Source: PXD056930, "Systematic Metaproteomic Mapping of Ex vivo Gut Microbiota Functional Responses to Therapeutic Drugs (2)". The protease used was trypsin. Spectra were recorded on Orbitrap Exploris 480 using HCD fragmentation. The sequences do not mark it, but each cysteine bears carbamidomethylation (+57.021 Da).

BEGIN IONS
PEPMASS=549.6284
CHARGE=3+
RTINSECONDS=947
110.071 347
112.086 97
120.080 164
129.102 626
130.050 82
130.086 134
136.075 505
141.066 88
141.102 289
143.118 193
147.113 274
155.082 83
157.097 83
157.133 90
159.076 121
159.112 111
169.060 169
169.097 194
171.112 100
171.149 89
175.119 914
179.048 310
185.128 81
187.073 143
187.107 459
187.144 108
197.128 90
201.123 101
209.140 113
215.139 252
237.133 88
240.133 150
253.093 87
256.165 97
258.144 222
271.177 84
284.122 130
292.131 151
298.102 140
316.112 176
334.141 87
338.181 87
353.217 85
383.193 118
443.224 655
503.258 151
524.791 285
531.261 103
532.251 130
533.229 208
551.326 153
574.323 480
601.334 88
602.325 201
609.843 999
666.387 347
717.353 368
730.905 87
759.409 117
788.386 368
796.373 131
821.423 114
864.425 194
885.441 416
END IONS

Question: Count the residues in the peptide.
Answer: Its length is 16 residues.

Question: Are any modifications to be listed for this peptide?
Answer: No.

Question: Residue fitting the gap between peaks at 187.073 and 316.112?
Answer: The match is glutamate (E): gap 129.039, residue mass 129.043.

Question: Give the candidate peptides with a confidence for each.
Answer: EGEIAVARPGQVHGAR
Probability: 99%

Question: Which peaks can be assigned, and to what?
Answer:
y_1	175.119
y_8	821.423
y_10 2+	524.791
y_11 2+	574.323
y_12 2+	609.843
y_13 2+	666.387
y_14 2+	730.905
y_15 2+	759.409
b_2	187.073
b_3	316.112
y_12-NH3 2+	601.334
b_2-H2O	169.060
b_3-H2O	298.102
a_2	159.076
imm. H	110.071
imm. R-NH3	112.086
Looks chimeric with: DVPADVQAER [z=2] - b_4 383.193, y_4 503.258, y_5 602.325, y_6 717.353, y_7 788.386, y_8 885.441